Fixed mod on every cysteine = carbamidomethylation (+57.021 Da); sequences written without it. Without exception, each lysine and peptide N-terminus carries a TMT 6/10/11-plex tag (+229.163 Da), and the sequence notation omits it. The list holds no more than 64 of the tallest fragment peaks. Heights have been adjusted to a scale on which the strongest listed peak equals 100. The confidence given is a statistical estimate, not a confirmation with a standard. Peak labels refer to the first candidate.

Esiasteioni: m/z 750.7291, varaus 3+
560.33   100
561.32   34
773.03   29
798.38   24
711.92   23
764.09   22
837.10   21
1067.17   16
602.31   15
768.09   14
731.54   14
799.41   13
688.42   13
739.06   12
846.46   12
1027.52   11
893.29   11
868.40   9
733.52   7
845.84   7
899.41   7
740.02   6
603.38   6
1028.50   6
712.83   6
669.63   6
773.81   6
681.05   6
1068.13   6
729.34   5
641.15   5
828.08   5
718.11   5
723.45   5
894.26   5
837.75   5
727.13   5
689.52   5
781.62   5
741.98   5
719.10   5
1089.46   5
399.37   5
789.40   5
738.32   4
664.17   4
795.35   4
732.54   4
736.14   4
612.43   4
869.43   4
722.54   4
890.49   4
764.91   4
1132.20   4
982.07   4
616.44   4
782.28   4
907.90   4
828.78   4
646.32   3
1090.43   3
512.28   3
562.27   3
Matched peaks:
y3 560.33
y3 M+1 561.32
b13-H2O++ 773.03
b6 798.38
b14-H2O++ 837.10
b4 602.31
b12++ 731.54
b6 M+1 799.41
y4 688.42
b8 1027.52
b14++ 845.84
b7 899.41
b4 M+1 603.38
b8 M+1 1028.50
y4 M+1 689.52
y5 789.40
y9++ 612.43
y6 890.49
Putative peptide: VDGTPVTQGM[Oxidation]ETTQPSK
ID confidence: 99%
Competing matches: none in contention
Monoisotopic mass: 2249.1615 Da | Error: +1.8 ppm | Explained intensity: 52% | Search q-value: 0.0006

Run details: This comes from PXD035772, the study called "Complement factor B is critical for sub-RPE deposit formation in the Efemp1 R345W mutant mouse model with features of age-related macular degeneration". The sample was taken from Mus musculus. The digesting enzyme was trypsin. Recorded with CID fragmentation (instrument: Orbitrap Fusion Lumos). Low-resolution MS/MS; allow 0.5 m/z on fragment masses.